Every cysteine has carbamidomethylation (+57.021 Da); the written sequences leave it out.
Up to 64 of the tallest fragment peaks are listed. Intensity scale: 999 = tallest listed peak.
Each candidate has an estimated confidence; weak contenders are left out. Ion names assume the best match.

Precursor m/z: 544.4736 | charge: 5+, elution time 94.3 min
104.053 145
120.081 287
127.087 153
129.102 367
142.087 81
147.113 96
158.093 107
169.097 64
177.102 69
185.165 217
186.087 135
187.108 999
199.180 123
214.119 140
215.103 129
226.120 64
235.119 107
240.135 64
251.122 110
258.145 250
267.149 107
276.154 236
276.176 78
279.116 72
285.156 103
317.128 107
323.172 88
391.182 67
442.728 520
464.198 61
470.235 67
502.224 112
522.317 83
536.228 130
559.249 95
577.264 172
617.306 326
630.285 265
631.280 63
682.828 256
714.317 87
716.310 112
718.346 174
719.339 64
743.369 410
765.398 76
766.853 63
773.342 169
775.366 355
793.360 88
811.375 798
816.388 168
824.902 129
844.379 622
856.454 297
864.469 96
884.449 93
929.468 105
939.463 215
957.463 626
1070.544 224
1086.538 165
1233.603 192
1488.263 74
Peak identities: [(147.113, "y1 +K"), (276.154, "y2 +E"), (391.182, "y3 +D"), (577.264, "y4 +W"), (714.317, "y5 +H"), (811.375, "y6 +P"), (939.463, "y7 +K"), (470.235, "y7++"), (1086.538, "y8 +F"), (1233.603, "y9 +F"), (617.306, "y9++"), (682.828, "y10++ +M"), (718.346, "y11++ +A"), (775.366, "y12++ +N"), (824.902, "y13++ +V"), (215.103, "b2 +DV"), (716.310, "b6"), (773.342, "b7 +G"), (844.379, "b8 +A"), (957.463, "b9 +L"), (1070.544, "b10 +L"), (743.369, "b14++"), (129.102, "y1-H2O"), (258.145, "y2-H2O"), (559.249, "y4-H2O"), (793.360, "y6-H2O"), (766.853, "y12-NH3++"), (816.388, "y13-NH3++"), (929.468, "y15-NH3++"), (187.108, "a2"), (158.093, "int. NA-CO"), (186.087, "int. NA"), (214.119, "int. VN"), (235.119, "int. PH"), (251.122, "int. MF-CO"), (279.116, "int. MF"), (285.156, "int. VNA"), (317.128, "int. NAM"), (464.198, "int. NAMF"), (502.224, "int. ERTD"), (536.228, "int. PHWD"), (104.053, "imm. M"), (120.081, "imm. F")]
ID: DVERTDGALLVNAMFFKPHWDEK
ID confidence: confident
Monoisotopic mass: 2717.3272 Da; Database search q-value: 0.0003; Species: Mus musculus; Neutral mass: 2717.332 Da; Residues the ladder does not order: D1-V2, E3-D6

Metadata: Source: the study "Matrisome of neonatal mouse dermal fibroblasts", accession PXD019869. Species sampled: Mus musculus. Protease for the digest: trypsin. The instrument in this experiment was LTQ Orbitrap Velos.